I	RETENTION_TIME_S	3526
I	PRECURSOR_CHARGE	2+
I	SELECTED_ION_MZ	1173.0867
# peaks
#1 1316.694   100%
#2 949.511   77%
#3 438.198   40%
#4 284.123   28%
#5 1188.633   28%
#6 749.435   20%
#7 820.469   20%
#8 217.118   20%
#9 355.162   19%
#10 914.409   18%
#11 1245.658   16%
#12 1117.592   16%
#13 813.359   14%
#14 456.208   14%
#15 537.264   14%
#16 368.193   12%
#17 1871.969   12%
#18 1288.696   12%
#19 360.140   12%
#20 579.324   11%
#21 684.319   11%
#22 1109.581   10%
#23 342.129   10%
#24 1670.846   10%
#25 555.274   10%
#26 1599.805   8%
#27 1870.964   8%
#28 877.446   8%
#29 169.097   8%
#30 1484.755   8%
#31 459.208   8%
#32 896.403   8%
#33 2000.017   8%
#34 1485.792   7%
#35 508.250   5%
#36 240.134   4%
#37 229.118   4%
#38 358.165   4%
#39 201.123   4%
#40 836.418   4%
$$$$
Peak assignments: 217.118 y2; 579.324 b5; 749.435 b7; 820.469 b8; 949.511 b9; 1117.592 b11; 1188.633 b12; 1245.658 b13; 1316.694 b14; 1599.805 b17; 1670.846 b18; 1870.964 b20; 2000.017 b21; 914.409 y9-H2O; 877.446 b19-H2O^2; 1288.696 a14; 169.097 int. PA; 201.123 int. SL; 229.118 int. VE; 240.134 int. PAA; 284.123 int. PAD; 342.129 int. EET-H2O; 355.162 int. APAD; 360.140 int. EET; 368.193 int. PAAGA; 456.208 int. PADAT; 459.208 int. TVEE; 555.274 int. PADATV; 1871.969 b20 iso1
Best candidate: LQSLHGLAEPAAGAPADATVEETP [very strong]
Modified residues: none | Error: +1.8 ppm | Intensity explained: 81% | From protein: Tetratricopeptide repeat protein (MXAN_4561, Q1D3P4) | Position in protein: 815-838 | Species: Myxococcus xanthus | Order not fixed by the main ion series: L1-H5, G6-L7, P10-A11, P15-D17, T19-V20, T23-P24

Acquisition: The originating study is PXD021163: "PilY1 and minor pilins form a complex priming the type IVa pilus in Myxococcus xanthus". Organism of origin: Myxococcus xanthus DK 1622. Digestion protease: trypsin. Acquisition instrument: Q Exactive.